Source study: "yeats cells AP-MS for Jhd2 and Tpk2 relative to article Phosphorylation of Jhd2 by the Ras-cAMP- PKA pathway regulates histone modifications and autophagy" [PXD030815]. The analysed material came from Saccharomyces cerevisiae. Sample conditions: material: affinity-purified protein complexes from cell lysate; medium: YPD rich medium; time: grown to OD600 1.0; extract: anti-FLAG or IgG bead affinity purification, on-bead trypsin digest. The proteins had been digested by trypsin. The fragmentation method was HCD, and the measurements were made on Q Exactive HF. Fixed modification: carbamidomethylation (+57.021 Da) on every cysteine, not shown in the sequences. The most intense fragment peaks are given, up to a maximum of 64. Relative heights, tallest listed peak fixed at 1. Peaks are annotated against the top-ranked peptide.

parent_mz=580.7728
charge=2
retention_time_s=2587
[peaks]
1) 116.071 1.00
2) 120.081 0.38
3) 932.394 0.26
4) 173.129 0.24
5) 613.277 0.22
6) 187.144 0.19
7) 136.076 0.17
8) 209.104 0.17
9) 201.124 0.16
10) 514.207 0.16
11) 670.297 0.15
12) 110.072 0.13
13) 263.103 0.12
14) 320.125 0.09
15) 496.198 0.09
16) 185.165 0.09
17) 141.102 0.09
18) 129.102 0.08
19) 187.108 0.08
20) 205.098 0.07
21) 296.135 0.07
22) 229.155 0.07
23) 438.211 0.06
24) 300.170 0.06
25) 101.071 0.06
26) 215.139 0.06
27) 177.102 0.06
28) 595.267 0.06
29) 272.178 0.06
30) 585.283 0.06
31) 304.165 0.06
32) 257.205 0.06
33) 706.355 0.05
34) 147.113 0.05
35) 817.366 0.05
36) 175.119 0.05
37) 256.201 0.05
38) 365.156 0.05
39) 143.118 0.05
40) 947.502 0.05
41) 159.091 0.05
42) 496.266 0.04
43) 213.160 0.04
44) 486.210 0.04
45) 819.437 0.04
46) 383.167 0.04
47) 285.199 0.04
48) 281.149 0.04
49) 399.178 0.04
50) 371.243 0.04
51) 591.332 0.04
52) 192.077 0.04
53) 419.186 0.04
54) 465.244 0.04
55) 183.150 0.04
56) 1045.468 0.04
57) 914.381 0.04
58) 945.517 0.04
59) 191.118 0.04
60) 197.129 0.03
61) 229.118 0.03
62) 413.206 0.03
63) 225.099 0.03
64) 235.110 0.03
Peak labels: imm(H) = 110.072 | y1 = 116.071 | imm(F) = 120.081 | internal-GF-CO = 177.102 | internal-DL-CO = 201.124 | internal-GF = 205.098 | b2 = 209.104 | internal-HS = 225.099 | internal-DL = 229.118 | y2 = 229.155 | internal-FD-CO = 235.110 | internal-FD = 263.103 | b3 = 296.135 | internal-VGF = 304.165 | internal-GFD = 320.125 | b4-H2O = 365.156 | b4 = 383.167 | a5 = 486.210 | b5-H2O = 496.198 | b5 = 514.207 | a6 = 585.283 | b6-H2O = 595.267 | b6 = 613.277 | b7 = 670.297 | b8 = 817.366 | b9-H2O = 914.381 | b9 = 932.394 | b10 = 1045.468
Best match: AHSSMVGFDLP 99%
PTMs: none
Theoretical neutral mass: 1159.5332 Da
Error: -1.8 ppm
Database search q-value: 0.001
Protein match: Phosphoglycerate kinase (PGK1, P00560)
Protein positions: 170-180
Protein's organism: Saccharomyces cerevisiae
Neutral mass: 1159.531 Da
Stretches of unproven order: A1-H2